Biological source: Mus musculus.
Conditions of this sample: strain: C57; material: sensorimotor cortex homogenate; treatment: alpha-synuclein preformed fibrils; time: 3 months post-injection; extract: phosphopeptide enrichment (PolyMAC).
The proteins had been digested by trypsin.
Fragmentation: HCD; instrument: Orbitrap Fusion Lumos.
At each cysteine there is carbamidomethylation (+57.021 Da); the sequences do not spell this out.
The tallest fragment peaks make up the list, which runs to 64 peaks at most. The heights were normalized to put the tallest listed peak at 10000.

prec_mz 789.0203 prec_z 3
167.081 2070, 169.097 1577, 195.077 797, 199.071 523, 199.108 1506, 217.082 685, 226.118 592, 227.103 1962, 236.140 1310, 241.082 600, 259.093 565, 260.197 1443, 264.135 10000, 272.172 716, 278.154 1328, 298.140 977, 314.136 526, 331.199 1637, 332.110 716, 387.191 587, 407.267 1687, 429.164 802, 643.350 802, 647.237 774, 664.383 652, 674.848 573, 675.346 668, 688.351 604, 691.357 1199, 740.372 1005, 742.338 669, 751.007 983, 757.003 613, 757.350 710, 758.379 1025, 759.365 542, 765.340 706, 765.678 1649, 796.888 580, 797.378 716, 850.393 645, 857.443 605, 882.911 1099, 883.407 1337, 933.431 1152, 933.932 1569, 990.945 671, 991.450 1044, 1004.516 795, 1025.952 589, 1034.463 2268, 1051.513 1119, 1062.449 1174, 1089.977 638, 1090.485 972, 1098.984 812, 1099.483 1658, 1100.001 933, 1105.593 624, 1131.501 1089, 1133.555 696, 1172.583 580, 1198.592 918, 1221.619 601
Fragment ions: 169.097: b_2 | 260.197: y_2 | 298.140: b_3 | 314.136: internal PES | 332.110: internal ESD | 407.267: y_3 | 429.164: internal PESD | 674.848: y_11++ | 675.346: y_11++ isotope | 765.340: y_20+++ | 765.678: y_20+++ isotope | 796.888: y_13++ | 882.911: y_15++ | 883.407: y_15++ isotope | 933.431: y_16++ | 933.932: y_16++ isotope | 990.945: y_17++ | 991.450: y_17++ isotope | 1025.952: y_18-NH3++ | 1034.463: y_18++ | 1089.977: y_19-H2O++ | 1090.485: y_19-H2O++ isotope | 1098.984: y_19++ | 1099.483: y_19++ isotope | 1105.593: y_9
Candidate: APESDTGDEDQDQERDAVFLK
How sure: very strong, 99%
Formula: C97H149N27O42
Matched intensity: 37%
Backbone bonds with an ion: 11 of 20
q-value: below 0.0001
Species: Mus musculus
Measured neutral mass: 2364.039 Da